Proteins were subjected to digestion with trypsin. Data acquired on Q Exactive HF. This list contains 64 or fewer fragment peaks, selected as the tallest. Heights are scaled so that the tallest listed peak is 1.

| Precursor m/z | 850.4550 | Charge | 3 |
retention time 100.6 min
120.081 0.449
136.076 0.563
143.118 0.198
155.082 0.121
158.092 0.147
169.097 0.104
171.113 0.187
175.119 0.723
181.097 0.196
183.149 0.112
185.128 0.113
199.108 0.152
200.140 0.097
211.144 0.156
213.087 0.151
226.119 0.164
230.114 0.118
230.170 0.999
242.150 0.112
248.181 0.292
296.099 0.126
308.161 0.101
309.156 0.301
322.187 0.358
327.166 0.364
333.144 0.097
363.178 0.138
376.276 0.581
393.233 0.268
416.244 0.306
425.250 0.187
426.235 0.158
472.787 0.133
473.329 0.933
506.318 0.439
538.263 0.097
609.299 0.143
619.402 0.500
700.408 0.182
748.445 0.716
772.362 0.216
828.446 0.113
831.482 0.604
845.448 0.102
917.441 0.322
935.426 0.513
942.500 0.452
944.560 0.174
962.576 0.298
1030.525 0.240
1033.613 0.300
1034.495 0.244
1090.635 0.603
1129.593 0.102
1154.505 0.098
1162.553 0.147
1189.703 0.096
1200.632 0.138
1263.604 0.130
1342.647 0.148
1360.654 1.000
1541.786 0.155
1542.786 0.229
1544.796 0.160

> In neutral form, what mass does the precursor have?
The m/z less the proton mass (1.00728), all multiplied by 3, is 2548.343 Da.

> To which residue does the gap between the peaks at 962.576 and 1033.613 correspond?
A residue mass of 71.037, that of alanine (A), matches the observed gap of 71.037.

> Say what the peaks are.
175.119	y1 +R
322.187	y2 +F
226.119	y3++ +E
538.263	y4 +S
609.299	y5 +A
772.362	y6 +Y
935.426	y7 +Y
1034.495	y8 +V
1162.553	y9 +Q
1263.604	y10 +T
1360.654	y11 +P
393.233	b1 +[TMT6plex]-Y
506.318	b2 +L
619.402	b3 +L
748.445	b4 +E
962.576	b6 +TL
1033.613	b7 +A
1090.635	b8 +G
1189.703	b9 +V
158.092	y1-NH3
1342.647	y11-H2O
831.482	b5-H2O
944.560	b6-H2O
171.113	int. PT-CO
181.097	int. PT-H2O
185.128	int. LA
199.108	int. PT
230.114	int. TQ
242.150	int. LAG
309.156	int. PTQ-H2O
327.166	int. PTQ
426.235	int. VPTQ
120.081	F immonium
136.076	Y immonium
230.170	cleaved tag

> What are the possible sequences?
[TMT6plex]-YLLETLAGVPTQVYYASEFR
Probability correct: 99%